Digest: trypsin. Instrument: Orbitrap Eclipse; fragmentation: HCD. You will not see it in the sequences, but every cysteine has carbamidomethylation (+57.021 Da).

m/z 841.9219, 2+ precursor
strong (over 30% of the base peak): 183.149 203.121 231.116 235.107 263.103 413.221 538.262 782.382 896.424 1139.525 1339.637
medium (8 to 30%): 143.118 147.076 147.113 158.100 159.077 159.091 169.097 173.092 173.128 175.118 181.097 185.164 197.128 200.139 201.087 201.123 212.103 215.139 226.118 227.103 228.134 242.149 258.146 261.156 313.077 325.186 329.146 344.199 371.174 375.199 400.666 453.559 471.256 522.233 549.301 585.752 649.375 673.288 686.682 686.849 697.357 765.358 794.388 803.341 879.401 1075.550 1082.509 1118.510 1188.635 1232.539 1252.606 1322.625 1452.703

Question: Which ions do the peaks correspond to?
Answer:
mz,ion
147.113,y1
159.091,immonium W
173.128,internal-LS-CO
201.123,internal-LS
203.121,a2
212.103,internal-NP
231.116,b2
258.146,internal-SIG
261.156,y2
344.199,b3
375.199,y3
413.221,b4-H2O
522.233,internal-NPFY
538.262,y4
765.358,y6-NH3
782.382,y6
879.401,y7-NH3
896.424,y7
1082.509,y8
1139.525,y9
1252.606,y10
1322.625,y11-NH3
1339.637,y11

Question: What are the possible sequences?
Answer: MVLSIGWNPFYNNK
Match confidence: 0.99

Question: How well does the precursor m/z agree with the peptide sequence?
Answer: The calculated m/z comes out at 841.9216, for an error of +0.4 ppm.